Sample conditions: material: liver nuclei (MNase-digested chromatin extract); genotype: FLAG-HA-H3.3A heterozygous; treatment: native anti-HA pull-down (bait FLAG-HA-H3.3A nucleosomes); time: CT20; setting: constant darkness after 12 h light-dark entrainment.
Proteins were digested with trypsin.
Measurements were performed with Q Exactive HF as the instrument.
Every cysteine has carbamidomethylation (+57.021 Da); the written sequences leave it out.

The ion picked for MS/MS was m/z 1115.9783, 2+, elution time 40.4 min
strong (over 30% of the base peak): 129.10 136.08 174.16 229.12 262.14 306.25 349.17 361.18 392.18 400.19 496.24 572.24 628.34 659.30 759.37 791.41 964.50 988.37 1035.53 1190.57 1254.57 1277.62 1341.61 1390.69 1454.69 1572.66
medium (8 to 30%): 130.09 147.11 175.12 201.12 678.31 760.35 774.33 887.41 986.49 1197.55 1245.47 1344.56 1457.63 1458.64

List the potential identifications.
GRADGDWDDQEVLDYFSDK (almost certain, 99%)

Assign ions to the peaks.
{"y_1-H2O": 129.10, "internal LDY": 392.18, "imm(Y)": 136.08, "b_6": 572.24, "y_5": 659.30, "y_4": 496.24, "b_14": 1572.66, "y_3": 349.17, "b_4": 400.19, "b_9": 988.37, "y_2": 262.14, "y_6": 774.33, "y_1-NH3": 130.09, "b_11": 1245.47, "y_7": 887.41, "b_12": 1344.56, "y_1": 147.11, "b_13 13C": 1458.64, "y_8": 986.49, "b_13": 1457.63}

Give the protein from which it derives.
Bcl-2-associated transcription factor 1 (Bclaf1, Q8K019), residues 367 to 385.